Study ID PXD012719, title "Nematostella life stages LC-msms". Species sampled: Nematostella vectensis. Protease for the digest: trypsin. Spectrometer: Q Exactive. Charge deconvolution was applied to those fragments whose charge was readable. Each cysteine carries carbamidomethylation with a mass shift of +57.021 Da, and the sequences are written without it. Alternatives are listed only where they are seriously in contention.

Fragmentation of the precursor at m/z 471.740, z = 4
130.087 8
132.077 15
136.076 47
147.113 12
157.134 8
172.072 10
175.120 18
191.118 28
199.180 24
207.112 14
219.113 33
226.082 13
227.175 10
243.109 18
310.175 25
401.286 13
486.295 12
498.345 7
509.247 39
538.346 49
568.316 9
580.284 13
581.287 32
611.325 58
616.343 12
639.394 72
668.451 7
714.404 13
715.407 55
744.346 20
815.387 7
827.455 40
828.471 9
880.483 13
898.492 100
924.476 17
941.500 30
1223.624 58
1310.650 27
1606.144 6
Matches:
#1 NQLAFSPNDHTVHIYK	highly likely, 90%
Modified residues: none | Molecular formula: C85H126N24O25 | Bonds covered: 5 of 15 | Protein match: Actin-related protein 2/3 complex subunit (NEMVEDRAFT_v1g236117, A7SZA7) | Protein positions: 24-39 | Protein's organism: Nematostella vectensis | Stretches of unproven order: N1-Q2, L3-F5, P7-I14
Peaks accounted for: y1 +K 147.11 | y2 +Y 310.18 | y10 1223.62 | y11 +S 1310.65 | b2 +NQ 243.11 | y1-NH3 130.09 | b2-NH3 226.08 | Imm-Y 136.08